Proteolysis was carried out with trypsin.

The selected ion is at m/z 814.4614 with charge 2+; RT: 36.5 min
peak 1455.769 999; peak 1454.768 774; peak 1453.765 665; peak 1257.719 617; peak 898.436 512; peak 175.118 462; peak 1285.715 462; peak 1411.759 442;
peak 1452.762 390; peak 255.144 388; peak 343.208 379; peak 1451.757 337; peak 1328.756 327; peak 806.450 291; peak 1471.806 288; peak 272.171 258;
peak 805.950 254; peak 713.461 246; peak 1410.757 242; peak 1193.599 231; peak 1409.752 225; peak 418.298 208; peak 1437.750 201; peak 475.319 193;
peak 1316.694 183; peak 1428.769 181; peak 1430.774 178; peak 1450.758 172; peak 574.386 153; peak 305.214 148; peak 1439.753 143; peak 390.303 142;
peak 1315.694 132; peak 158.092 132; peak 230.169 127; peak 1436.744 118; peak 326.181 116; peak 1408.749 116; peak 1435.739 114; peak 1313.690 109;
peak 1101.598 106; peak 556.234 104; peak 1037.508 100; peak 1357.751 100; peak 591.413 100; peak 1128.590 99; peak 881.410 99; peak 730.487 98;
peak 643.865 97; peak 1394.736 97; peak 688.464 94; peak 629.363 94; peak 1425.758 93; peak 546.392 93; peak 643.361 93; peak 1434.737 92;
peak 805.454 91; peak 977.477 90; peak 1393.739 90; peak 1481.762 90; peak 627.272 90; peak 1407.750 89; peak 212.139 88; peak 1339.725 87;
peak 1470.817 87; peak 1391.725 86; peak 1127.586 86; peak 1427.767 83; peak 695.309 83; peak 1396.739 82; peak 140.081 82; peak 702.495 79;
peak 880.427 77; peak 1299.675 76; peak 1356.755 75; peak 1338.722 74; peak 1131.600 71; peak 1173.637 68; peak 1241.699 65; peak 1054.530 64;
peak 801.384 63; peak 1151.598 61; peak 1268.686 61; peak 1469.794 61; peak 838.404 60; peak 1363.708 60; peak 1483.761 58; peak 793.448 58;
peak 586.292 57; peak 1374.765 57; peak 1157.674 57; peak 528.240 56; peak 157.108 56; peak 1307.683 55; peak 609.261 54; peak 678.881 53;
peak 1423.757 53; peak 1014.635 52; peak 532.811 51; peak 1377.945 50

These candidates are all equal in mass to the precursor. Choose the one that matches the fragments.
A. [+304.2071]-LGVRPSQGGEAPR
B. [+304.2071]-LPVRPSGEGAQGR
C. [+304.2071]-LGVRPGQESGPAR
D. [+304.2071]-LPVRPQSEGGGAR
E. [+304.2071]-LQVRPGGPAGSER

A, sequence [+304.2071]-LGVRPSQGGEAPR. Matched b and y ion counts: 15 for A, 2 for B, 11 for C, 2 for D and 2 for E.

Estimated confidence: confident, 99%
Fragment assignments:
175.118 → y_1
272.171 → y_2
343.208 → y_3
586.292 → y_6
801.384 → y_8
898.436 → y_9
1054.530 → y_10
418.298 → b_1
475.319 → b_2
574.386 → b_3
730.487 → b_4
1285.715 → b_10
643.361 → b_10^2
1356.755 → b_11
678.881 → b_11^2
157.108 → y_1-H2O
158.092 → y_1-NH3
255.144 → y_2-NH3
326.181 → y_3-NH3
880.427 → y_9-H2O
881.410 → y_9-NH3
1037.508 → y_10-NH3
1193.599 → y_12-NH3
713.461 → b_4-NH3
1268.686 → b_10-NH3
1339.725 → b_11-NH3
390.303 → a_1
546.392 → a_3
702.495 → a_4
1257.719 → a_10
1328.756 → a_11
805.454 → prec-H2O^2
805.950 → prec-NH3^2
556.234 → int PSQGGE
305.214 → tag ion
643.865 → b_10^2+i
806.450 → prec-NH3^2+i
1357.751 → b_11+i